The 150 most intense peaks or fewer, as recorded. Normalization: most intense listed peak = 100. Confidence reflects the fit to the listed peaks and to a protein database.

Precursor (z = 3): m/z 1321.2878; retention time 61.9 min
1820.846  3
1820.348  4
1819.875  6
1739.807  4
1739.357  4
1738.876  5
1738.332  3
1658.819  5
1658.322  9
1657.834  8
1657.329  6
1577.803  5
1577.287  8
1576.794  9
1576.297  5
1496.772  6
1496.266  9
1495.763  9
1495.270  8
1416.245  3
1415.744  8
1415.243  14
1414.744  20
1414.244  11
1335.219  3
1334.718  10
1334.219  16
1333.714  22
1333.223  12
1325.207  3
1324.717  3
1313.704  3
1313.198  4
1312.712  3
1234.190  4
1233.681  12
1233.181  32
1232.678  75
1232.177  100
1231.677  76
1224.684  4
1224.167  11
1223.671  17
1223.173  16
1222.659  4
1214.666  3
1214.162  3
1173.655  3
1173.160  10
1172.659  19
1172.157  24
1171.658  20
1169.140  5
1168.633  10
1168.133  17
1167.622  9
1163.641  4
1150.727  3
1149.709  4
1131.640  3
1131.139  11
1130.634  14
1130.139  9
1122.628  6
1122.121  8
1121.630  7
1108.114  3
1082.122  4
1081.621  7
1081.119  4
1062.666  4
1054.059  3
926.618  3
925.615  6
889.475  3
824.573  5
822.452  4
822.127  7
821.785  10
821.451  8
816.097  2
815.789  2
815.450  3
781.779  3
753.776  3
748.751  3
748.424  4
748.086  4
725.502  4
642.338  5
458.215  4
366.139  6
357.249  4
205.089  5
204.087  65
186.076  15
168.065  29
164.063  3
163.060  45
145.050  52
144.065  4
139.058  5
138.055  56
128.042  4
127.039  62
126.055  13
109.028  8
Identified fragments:
138.06  ox HexNAc fragment
139.06  ox HexNAc fragment isotope
144.07  ox HexNAc fragment
168.07  ox HexNAc-2H2O
186.08  ox HexNAc-H2O
204.09  ox HexNAc
205.09  ox HexNAc isotope
357.25  y3
366.14  ox HexHexNAc
458.22  b3
642.34  b5
725.50  y6
821.45  Y1+++
821.79  Y1+++ isotope
824.57  y7
925.62  y8
926.62  y8 isotope
1062.67  y9
1130.14  Y0++
1130.63  Y0++ isotope
1131.14  Y0++ 2nd isotope
1131.64  Y0++ 3rd isotope
1149.71  y10
1231.68  Y1++
1232.18  Y1++ isotope
1232.68  Y1++ 2nd isotope
1233.18  Y1++ 3rd isotope
1333.22  Y2++
1333.71  Y2++ isotope
1334.22  Y2++ 2nd isotope
1334.72  Y2++ 3rd isotope
1414.24  Y3++
1414.74  Y3++ isotope
1415.24  Y3++ 2nd isotope
1415.74  Y3++ 3rd isotope
1495.27  Y4++
1495.76  Y4++ isotope
1496.27  Y4++ 2nd isotope
1496.77  Y4++ 3rd isotope
1576.30  Y5++
1576.79  Y5++ isotope
1577.29  Y5++ 2nd isotope
Interpretation: WDRIAPASN[Glycan:HexNAc2Hex8]VSHTVVLRPLK
Probability: 90%
Elemental formula: C166H273N33O77
Protein: Translocon-associated protein subunit beta (Ssr2, Q9CPW5)
Protein's organism: Mus musculus
Order not fixed by the main ion series: W1-R3, I4-A5, P6-V10, V15-R17, P18-K20

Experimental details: Sample species: Mus musculus. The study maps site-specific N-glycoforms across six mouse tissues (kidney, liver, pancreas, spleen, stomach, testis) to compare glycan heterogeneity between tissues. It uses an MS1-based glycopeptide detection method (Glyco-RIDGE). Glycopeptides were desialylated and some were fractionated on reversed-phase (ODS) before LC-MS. Recorded for this sample: material: pancreas. Proteins were proteolysed with trypsin. The instrument used was LTQ Orbitrap Velos.